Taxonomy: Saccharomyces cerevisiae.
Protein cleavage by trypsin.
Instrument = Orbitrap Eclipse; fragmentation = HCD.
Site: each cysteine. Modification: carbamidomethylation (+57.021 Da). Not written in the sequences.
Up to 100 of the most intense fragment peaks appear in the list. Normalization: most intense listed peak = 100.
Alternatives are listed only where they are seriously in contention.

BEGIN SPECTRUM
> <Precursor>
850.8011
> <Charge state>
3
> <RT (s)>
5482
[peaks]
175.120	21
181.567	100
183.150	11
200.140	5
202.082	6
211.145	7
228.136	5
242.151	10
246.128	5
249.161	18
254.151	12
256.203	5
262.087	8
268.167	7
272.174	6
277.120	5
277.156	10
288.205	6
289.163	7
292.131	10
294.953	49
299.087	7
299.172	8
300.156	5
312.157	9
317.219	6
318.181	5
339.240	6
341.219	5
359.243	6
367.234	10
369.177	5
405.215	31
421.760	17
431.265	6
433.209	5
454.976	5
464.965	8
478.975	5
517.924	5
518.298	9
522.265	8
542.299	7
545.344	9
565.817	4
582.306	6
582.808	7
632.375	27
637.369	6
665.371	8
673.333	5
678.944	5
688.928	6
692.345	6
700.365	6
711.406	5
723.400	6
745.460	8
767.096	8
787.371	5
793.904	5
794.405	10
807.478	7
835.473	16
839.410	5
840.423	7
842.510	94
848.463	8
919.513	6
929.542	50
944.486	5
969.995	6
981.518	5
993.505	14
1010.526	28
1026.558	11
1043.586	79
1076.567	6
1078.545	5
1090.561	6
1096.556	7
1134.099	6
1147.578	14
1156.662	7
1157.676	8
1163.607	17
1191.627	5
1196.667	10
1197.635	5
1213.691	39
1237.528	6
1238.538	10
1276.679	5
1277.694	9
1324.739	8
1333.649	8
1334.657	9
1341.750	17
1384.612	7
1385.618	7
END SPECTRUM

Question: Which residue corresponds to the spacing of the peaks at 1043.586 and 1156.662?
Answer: Delta = 113.076; match: leucine or isoleucine (L/I) (residue mass 113.084).

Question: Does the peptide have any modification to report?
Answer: Yes, the peptide is modified: acetylation on K6.

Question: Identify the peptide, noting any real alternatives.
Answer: LYQLFK(+42.01)TCIQGINSPLSSVALR
Confidence: very strong

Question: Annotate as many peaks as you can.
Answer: 175.120 is y1; 288.205 is y2; 359.243 is y3; 545.344 is y5; 632.375 is y6; 745.460 is y7; 842.510 is y8; 421.760 is y8^2; 929.542 is y9; 1043.586 is y10; 1156.662 is y11; 1213.691 is y12; 1341.750 is y13; 277.156 is b2; 405.215 is b3; 518.298 is b4; 665.371 is b5; 835.473 is b6; 1096.556 is b8; 1026.558 is y10-NH3; 1196.667 is y12-NH3; 1324.739 is y13-NH3; 1078.545 is b8-H2O; 1191.627 is b9-H2O; 249.161 is a2; 637.369 is a5; 807.478 is a6; 183.150 is int. PL-CO; 200.140 is int. IN-CO; 202.082 is int. NS; 211.145 is int. PL; 228.136 is int. IN; 242.151 is int. QL; 262.087 is int. TC; 292.131 is int. YQ; 299.172 is int. IQG; 318.181 is int. FK(+42.01); 431.265 is int. LFK(+42.01)

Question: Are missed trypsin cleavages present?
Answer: No.

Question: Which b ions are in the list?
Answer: b2, b3, b4, b5, b6 and b8.

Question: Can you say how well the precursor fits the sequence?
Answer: Calculation gives m/z 850.7965, hence an error of +5.4 ppm.